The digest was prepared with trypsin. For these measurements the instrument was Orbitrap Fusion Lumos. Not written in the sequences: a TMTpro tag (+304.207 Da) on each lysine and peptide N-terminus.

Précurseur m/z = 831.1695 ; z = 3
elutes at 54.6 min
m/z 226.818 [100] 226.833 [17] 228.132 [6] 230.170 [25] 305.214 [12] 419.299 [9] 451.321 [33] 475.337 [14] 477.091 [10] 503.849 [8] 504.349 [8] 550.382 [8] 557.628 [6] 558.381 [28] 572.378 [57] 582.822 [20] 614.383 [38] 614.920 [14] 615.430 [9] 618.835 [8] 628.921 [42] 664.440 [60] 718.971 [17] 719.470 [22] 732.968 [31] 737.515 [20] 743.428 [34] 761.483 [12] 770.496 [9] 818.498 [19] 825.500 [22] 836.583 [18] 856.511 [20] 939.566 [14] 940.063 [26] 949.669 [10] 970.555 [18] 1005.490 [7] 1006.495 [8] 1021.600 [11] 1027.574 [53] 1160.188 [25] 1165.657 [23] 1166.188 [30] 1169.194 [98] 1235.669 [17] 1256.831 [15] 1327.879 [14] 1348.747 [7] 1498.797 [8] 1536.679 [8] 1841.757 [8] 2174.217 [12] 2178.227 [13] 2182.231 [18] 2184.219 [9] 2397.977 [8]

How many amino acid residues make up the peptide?
Number of residues: 14.

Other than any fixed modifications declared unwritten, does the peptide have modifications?
No modification to report.

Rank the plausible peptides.
KVIGHLAHGNLEYK (confidence 99%)

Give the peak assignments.
664.440 = b(7)²⁺ | 572.378 = b(5)²⁺ | 1027.574 = y(6) | 628.921 = b(6)²⁺ | 614.383 = y(2) | 743.428 = y(3) | 451.321 = y(1) | 732.968 = b(8)²⁺ | 940.063 = b(12)²⁺+i | 825.500 = precursor-NH3³⁺ | 737.515 = b(1) | 582.822 = y(7)²⁺ | 856.511 = y(4) | 818.498 = b(10)²⁺ | 836.583 = b(2) | 970.555 = y(5) | 1235.669 = y(8) | 1256.831 = b(6) | 939.566 = b(12)²⁺ | 1327.879 = b(7) | 475.337 = b(3)²⁺ | 761.483 = b(9)²⁺ | 305.214 = cleaved tag | 949.669 = b(3) | 504.349 = b(4)²⁺+i | 503.849 = b(4)²⁺ | 1348.747 = y(9)

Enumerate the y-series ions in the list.
y1, y2, y3, y4, y5, y6, y7, y8 and y9.